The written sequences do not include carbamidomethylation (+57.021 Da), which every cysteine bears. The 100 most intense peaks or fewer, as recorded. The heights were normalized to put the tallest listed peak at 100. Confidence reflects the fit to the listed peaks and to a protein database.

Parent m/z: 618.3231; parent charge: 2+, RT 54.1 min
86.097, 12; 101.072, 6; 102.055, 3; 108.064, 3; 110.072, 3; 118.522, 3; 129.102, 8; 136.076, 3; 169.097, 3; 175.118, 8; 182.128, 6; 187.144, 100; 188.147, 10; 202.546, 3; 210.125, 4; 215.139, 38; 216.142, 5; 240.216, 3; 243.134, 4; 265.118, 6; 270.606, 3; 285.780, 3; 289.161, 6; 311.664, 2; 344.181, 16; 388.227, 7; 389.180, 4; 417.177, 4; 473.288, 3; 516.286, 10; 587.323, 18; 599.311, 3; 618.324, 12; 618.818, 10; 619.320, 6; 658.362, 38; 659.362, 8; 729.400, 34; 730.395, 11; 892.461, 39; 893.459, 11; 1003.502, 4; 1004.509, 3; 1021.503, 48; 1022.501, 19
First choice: TIEYAAAQVGGR
Estimated confidence: 0.99
Other contenders: none close
Calculated monoisotopic mass: 1234.6306 Da
Mass error: +0.8 ppm
Explained intensity: 82%
Bond coverage: 9 of 11
Protein: Stage V sporulation germinant protein (BATR1942_09975, A0ABM5LYZ0)
Protein positions: 20-31
Observed mass: 1234.632 Da
Labelled peaks: 187.144 a2, 1021.503 y10, 892.461 y9, 215.139 b2, 658.362 y7, 729.400 y8, 1022.501 y10 iso1, 587.323 y6, 344.181 b3, 86.097 immonium L/I, 618.324 parent 2+, 893.459 y9 iso1, 516.286 y5, 188.147 a2 iso1, 659.362 y7 iso1, 175.118 y1, 388.227 y4, 289.161 y3, 101.072 immonium Q, 216.142 b2 iso1, 243.134 internal-IE, 136.076 immonium Y, 102.055 immonium E

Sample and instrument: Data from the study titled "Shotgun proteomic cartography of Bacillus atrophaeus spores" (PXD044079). This one is from Bacillus atrophaeus ATCC 9372. Conditions of this sample: strain: ATCC 9372; material: spores; extract: SDS-PAGE single band, trypsin digest. The digesting enzyme was trypsin. Instrument for these spectra: Q Exactive HF.